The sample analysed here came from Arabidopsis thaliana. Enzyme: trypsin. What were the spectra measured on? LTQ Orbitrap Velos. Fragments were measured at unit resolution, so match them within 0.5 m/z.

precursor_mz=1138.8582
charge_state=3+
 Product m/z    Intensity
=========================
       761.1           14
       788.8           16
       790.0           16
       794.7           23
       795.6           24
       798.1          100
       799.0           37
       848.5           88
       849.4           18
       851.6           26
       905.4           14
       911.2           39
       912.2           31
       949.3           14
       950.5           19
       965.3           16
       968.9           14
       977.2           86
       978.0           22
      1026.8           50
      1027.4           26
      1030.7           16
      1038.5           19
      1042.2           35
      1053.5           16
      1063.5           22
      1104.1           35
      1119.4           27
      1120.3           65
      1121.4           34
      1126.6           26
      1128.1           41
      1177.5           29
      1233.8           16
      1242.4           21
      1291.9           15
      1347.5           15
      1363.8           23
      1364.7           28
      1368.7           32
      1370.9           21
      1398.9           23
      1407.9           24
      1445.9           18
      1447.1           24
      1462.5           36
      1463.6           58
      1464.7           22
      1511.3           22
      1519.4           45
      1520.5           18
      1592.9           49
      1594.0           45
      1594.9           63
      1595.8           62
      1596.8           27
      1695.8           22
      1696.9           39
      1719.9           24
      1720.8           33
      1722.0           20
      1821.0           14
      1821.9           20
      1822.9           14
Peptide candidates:
* ADDSGFQS(fo)NNLWVGSLTPETTESDLTELFGR - very weak, 15%
* (fo)-ADDSGFQSNNLWVGSLTPETTESDLTELFGR - very weak, 10%
* ADDS(fo)GFQSNNLWVGSLTPETTESDLTELFGR - very weak, 10%
Localization is not certain.
Labelled peaks under the best match: {"950.5": "y8", "1368.7": "y12", "1594.9": "y14 +PE", "798.1": "y14++", "1695.8": "y15 +T", "848.5": "y15++", "905.4": "y16++ +L", "977.2": "y18++ +GS", "1026.8": "y19++ +V", "1119.4": "y20++ +W", "1177.5": "b11", "1719.9": "b16", "1821.0": "b17 +T", "911.2": "b17++", "851.6": "b16-H2O++", "1347.5": "y24++ or b25++", "1462.5": "b13 or b27++", "1595.8": "y14 isotope"}